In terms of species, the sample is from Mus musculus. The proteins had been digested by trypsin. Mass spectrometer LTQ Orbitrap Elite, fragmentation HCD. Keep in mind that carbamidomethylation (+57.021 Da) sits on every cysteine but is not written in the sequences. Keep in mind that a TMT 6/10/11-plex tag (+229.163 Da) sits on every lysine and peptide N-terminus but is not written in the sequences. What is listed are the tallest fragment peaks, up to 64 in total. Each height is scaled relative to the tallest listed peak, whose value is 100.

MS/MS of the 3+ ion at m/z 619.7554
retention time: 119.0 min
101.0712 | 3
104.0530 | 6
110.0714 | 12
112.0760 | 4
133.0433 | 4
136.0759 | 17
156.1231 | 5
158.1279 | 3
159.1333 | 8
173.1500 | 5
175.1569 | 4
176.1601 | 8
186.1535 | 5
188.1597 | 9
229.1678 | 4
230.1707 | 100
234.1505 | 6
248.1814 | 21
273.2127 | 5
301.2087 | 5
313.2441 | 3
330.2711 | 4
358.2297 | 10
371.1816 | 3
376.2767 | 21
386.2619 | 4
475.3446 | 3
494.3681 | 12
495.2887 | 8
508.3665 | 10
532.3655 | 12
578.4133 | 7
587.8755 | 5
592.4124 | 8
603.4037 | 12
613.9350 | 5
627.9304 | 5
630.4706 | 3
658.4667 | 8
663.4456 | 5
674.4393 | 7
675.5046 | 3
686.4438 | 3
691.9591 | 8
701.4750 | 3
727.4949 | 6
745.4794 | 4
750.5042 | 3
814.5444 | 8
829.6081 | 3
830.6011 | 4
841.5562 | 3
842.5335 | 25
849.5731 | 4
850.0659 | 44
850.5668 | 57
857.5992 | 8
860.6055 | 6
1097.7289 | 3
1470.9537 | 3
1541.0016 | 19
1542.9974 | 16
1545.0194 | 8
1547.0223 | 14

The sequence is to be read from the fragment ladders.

The precursor, m/z 619.7554 with charge state 3+, has neutral mass 1856.244 Da.

Reading from the C-terminal end, the y series starts at water plus a proton (19.018):
y1 376.2767: +357.2589 = K(+229.16)
y2 475.3446: +99.0679 = V
y3 532.3655: +57.0209 = G
y4 603.4037: +71.0382 = A
y5 674.4393: +71.0356 = A
y6 745.4794: +71.0401 = A
y7 842.5335: +97.0541 = P
Between the last y ion and the whole peptide (MH+): 1014.72 = a gap, not read here

b fragments, read from the N-terminus, starting with one proton (1.007):
b1 301.2087: +300.2014 = A with the terminal +229.16
b2 658.4667: +357.2580 = K(+229.16)

b 658.4667 plus y 842.5335 differs from the neutral mass plus two protons by 357.26 = K(+229.16)

Sequence matched: AKKPAAAGVK (theoretical mass 1856.238 Da).

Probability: 99%
Interpreted peaks: intact tag 230.17; a1 273.21; b1 301.21; y1 376.28; y2 475.34; b3^2+ 508.37; y3 532.37; b5^2+ 592.41; y4 603.40; b6^2+ 627.93; a2 630.47; b2 658.47; b7^2+ 663.45; y5 674.44; b8^2+ 691.96; y6 745.48; y7 842.53